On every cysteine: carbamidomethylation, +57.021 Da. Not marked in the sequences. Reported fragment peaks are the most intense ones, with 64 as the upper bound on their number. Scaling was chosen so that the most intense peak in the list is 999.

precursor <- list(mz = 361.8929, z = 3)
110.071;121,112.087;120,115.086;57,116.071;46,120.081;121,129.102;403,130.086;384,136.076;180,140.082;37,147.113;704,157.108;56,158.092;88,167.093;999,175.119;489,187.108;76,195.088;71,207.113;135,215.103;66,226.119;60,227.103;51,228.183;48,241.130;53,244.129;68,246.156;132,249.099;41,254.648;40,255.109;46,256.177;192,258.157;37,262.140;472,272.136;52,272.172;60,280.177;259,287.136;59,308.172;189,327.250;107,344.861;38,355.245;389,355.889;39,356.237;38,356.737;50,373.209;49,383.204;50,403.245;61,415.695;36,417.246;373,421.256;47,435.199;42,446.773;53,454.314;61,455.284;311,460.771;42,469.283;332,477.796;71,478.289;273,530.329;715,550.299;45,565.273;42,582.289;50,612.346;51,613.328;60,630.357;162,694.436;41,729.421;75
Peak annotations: 112.087 is Imm-R-NH3; 120.081 is b2-NH3++; 129.102 is y1-H2O; 130.086 is y1-NH3; 147.113 is y1; 187.108 is y3++; 228.183 is a2; 256.177 is b2; 327.250 is a3; 355.245 is b3; 355.889 is precursor-H2O+++; 356.237 is b6++; 373.209 is y3; 383.204 is internal RPE; 454.314 is b4; 455.284 is y8-H2O++; 460.771 is b8-NH3++; 469.283 is b8++; 612.346 is y5-H2O; 613.328 is y5-NH3; 630.357 is y5; 694.436 is b6-NH3; 729.421 is y6
Assignment: RVVVTRPEK (0.99)
PTMs: none; Molecular formula: C47H86N16O13; Calculated monoisotopic mass: 1082.6560 Da; Share of listed intensity explained: 40%; Backbone bonds with an ion: 5 of 8; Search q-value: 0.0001

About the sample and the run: Source species: Dehalobacter restrictus. Cell-free extracts and soluble and membrane fractions from cultures grown on H2 with tetrachloroethene were analysed by discovery shotgun proteomics. These runs guided peptide selection for a targeted, heavy-peptide quantification. The digest was prepared with trypsin. Recorded with HCD fragmentation (instrument: Orbitrap Exploris 480).